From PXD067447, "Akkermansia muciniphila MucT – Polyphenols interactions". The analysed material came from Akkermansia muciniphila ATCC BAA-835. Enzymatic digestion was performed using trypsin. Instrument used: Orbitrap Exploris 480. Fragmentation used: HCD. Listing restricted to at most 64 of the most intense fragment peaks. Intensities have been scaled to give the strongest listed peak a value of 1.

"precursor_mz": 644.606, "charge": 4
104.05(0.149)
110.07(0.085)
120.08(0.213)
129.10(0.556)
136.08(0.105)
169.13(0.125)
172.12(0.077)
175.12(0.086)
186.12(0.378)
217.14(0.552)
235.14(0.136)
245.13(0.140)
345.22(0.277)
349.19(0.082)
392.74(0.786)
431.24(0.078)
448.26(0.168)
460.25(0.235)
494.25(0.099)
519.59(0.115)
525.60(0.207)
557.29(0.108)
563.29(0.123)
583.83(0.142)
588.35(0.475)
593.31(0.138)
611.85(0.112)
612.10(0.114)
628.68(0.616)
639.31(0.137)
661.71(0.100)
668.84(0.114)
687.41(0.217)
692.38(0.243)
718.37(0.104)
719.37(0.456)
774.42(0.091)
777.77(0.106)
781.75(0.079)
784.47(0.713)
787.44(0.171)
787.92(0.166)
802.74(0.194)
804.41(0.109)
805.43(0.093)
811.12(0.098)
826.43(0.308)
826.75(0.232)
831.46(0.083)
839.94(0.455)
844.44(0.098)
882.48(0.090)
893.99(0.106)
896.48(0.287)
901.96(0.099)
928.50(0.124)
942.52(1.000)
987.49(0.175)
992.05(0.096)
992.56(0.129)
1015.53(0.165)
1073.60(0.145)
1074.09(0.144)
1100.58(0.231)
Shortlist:
#1 MLGKYVPGSFERLEAIPVKDGLR (75%)
#2 MIGKYVPGSFERLEAIPVKDGLR (20%)
Mass alone cannot separate the I and L versions.
Precursor neutral mass: 2574.395 Da
Peak identities under the best match:
| m/z | ion |
|---|---|
| 104.05 | imm M |
| 120.08 | imm F |
| 136.08 | imm Y |
| 175.12 | y1 |
| 186.12 | int(GK) |
| 217.14 | a2 |
| 245.13 | b2 |
| 345.22 | y3 |
| 349.19 | int(GKY) |
| 392.74 | y7++ |
| 448.26 | int(GKYV) |
| 460.25 | y4 |
| 588.35 | y5 |
| 593.31 | b5 |
| 611.85 | y22++++ |
| 612.10 | y22++++ M+1 |
| 628.68 | y17+++ |
| 661.71 | y18+++ |
| 687.41 | y6 |
| 692.38 | b6 |
| 777.77 | y21+++ |
| 784.47 | y7 |
| 804.41 | b14++ |
| 839.94 | b15++ |
| 893.99 | y16++ |
| 896.48 | b16++ |
| 942.52 | y17++ |
| 992.05 | y18++ |
| 1073.60 | y19++ |